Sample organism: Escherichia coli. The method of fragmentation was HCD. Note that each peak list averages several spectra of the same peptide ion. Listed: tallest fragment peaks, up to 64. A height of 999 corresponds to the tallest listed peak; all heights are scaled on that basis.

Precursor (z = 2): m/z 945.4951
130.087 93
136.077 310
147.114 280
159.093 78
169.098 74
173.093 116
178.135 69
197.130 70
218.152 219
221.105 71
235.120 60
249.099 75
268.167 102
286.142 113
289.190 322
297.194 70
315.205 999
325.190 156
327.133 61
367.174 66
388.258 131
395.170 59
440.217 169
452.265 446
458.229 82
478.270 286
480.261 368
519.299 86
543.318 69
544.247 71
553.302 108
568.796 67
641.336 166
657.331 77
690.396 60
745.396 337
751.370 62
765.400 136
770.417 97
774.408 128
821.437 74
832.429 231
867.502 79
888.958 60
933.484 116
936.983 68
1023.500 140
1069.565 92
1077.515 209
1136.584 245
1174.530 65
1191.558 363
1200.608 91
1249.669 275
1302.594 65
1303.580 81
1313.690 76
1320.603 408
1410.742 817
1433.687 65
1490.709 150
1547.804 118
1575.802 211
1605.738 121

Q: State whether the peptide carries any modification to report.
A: Nope.

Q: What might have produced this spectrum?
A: ITQHPLMSDLIYYPAK
How sure: 0.99
Not ruled out: none in contention

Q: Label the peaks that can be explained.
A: {"147.114": "y1", "218.152": "y2", "315.205": "y3", "478.270": "y4", "641.336": "y5", "867.502": "y7", "1069.565": "y9", "1200.608": "y10", "1313.690": "y11", "1410.742": "y12", "1547.804": "y13", "774.408": "y13²⁺", "888.958": "y15²⁺", "480.261": "b4", "690.396": "b6", "821.437": "b7", "1023.500": "b9", "1136.584": "b10", "568.796": "b10²⁺", "1249.669": "b11", "1575.802": "b13", "130.087": "y1-NH3", "297.194": "y3-H2O", "765.400": "y13-H2O²⁺", "197.130": "b2-H2O", "325.190": "b3-H2O", "452.265": "a4", "936.983": "precursor-NH3²⁺", "169.098": "int(PA)", "235.120": "int(HP)", "327.133": "int(YY)", "367.174": "int(TQH)", "440.217": "int(IYY)", "544.247": "int(PLMSD)", "553.302": "int(LIYY)", "657.331": "int(PLMSDL)", "136.077": "Imm-Y"}

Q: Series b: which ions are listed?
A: b4, b6, b7, b9, b10, b11 and b13.

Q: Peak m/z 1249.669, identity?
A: Identity of m/z 1249.669: b11 - the first 11 residues (ITQHPLMSDLI), charge 1+.

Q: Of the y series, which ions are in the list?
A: y1, y2, y3, y4, y5, y7, y9, y10, y11, y12, y13 and y15.